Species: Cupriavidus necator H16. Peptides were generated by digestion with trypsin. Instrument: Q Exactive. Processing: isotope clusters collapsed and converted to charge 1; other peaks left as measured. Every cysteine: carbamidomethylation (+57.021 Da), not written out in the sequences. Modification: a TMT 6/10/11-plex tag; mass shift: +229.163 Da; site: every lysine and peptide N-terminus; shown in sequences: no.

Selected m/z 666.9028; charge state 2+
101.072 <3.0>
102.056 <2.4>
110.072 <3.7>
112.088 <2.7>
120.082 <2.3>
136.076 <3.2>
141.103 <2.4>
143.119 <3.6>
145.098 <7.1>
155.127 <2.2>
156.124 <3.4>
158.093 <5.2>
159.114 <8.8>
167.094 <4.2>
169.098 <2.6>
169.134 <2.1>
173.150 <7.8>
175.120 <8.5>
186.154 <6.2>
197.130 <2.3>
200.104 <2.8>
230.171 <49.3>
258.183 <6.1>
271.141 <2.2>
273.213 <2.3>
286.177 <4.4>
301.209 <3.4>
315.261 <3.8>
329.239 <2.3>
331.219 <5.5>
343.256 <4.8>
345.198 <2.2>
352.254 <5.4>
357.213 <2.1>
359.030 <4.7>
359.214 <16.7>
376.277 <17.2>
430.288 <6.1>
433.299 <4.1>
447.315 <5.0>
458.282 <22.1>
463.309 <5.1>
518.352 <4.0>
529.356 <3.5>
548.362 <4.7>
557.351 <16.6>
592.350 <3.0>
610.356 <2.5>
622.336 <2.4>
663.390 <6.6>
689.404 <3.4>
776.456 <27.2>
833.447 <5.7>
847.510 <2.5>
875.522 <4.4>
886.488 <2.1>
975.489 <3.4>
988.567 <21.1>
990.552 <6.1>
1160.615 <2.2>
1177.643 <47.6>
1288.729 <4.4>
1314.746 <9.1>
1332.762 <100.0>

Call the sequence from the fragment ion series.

Precursor m/z = 666.9028, charge = 2+, neutral mass = 1331.791 Da.

y-ion series, C-terminus onward, starting at 19.018 (water plus a proton):
y1 376.277: +357.259 = K(+229.16)
y2 447.315: +71.038 = A
y3 548.362: +101.047 = T
y5 776.456: +228.094 = a gap that could be D + L/I, or E + V, or M + P, or N + N
y6 875.522: +99.066 = V
Spacing between the final y ion and MH+: 457.28 = a gap that could be D + L/I, or E + V, after taking off the terminal +229.16

We read the b series from the N-terminus, starting from a proton (1.007):
b1 359.214: +358.207 = E with the terminal +229.16
b2 458.282: +99.068 = V
b3 557.351: +99.069 = V
b(n) 886.488: +329.137 = a gap of unknown composition
From: last b ion; to: whole peptide (MH+ - H2O); difference: 428.30 = a gap that could be A + K(+229.16)

The steps fix EVV<gap 228.094>TAK, where a mass stands for residues that they leave open.

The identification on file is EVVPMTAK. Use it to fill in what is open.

PM weighs 228.093, for the gap of 228.094.
The whole peptide comes to 1331.789 Da, against 1331.791 measured.

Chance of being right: 99%
Explained peaks:
- E immonium, 102.056
- tag ion, 230.171
- a1, 331.219
- b1, 359.214
- y1, 376.277
- a2, 430.288
- y2, 447.315
- b2, 458.282
- a3, 529.356
- y3, 548.362
- b3, 557.351
- y5, 776.456
- y6, 875.522
- b6, 886.488